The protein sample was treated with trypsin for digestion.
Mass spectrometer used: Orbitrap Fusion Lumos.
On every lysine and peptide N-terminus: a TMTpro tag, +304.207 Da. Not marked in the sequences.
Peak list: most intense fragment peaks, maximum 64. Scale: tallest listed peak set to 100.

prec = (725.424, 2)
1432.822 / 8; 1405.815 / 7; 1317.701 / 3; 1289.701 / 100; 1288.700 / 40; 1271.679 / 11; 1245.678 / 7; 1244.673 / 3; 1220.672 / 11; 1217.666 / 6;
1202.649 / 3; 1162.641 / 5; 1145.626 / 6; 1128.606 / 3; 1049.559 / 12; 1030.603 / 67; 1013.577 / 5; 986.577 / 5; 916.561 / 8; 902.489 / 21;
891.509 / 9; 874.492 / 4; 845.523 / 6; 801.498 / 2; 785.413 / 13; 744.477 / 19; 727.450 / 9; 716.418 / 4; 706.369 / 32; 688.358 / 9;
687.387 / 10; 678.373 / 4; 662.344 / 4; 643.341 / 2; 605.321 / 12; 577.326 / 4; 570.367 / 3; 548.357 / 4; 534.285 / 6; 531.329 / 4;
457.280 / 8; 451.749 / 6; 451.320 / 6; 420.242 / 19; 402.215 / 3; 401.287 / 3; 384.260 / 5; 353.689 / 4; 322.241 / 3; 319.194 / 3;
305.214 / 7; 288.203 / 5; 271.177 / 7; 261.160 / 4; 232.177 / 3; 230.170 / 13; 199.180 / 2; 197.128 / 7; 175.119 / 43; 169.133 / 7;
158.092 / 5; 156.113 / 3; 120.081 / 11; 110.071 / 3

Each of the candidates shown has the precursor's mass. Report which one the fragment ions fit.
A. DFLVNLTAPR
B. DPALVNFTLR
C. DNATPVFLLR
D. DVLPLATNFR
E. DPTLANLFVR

C, i.e. DNATPVFLLR. Totals of matched b and y ions: 3 for A, 5 for B, 15 for C, 3 for D and 3 for E.

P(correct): 99%
Fragment ions:
175.12  y1
288.20  y2
401.29  y3
548.36  y4
744.48  y6
845.52  y7
916.56  y8
1030.60  y9
420.24  b1
534.29  b2
605.32  b3
706.37  b4
902.49  b6
1049.56  b7
1162.64  b8
158.09  y1-NH3
271.18  y2-NH3
384.26  y3-NH3
531.33  y4-NH3
727.45  y6-NH3
1013.58  y9-NH3
688.36  b4-H2O
785.41  b5-H2O
1145.63  b8-NH3
577.33  a3
678.37  a4
874.49  a6
716.42  prec-H2O^2
169.13  PV-CO internal
197.13  PV internal
261.16  FL internal
457.28  PVFL internal
570.37  PVFLL internal
120.08  F immonium
305.21  intact tag